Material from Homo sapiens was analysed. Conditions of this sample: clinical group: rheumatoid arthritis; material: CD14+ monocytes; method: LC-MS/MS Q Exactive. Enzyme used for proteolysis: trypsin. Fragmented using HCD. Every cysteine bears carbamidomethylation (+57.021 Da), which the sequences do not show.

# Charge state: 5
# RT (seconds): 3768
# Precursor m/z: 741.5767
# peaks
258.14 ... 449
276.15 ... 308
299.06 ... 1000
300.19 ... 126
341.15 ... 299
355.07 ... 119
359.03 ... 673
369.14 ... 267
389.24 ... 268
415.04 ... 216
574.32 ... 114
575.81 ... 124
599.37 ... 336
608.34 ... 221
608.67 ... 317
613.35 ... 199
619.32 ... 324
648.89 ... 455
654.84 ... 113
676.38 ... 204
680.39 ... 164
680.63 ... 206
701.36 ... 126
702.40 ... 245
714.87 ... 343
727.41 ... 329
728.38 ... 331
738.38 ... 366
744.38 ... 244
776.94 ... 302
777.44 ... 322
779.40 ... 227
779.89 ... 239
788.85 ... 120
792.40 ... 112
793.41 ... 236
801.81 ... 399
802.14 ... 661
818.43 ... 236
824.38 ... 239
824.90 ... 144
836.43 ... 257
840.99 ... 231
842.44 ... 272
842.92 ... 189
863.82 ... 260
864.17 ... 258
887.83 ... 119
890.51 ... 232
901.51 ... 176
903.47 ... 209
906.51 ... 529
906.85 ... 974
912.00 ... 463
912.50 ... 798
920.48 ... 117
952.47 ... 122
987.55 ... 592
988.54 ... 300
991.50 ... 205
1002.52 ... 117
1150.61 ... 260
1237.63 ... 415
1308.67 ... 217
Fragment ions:
y2 +EK	276.15
y3 +I	389.24
y5 +NA	574.32
y6 +K	702.40
y9 +GDL	987.55
y10 +Y	1150.61
y10++	575.81
y11 +S	1237.63
y11++	619.32
y12 +A	1308.67
y12++	654.84
y13++ +F	728.38
y15++ +VE	842.44
y17++ +GV	920.48
y2-H2O	258.14
y8-H2O	912.50
b4-NH3	369.14
b18-H2O++	952.47
b19-NH3++	1002.52
Possible identities:
1) QAGEVTFADAHRPKLNEGVVEFASYGDLKNAIEK 0.90
Molecular formula: C164H255N45O53
Cleavages seen: 11 of 33
Organism: Homo sapiens
Precursor neutral mass: 3702.847 Da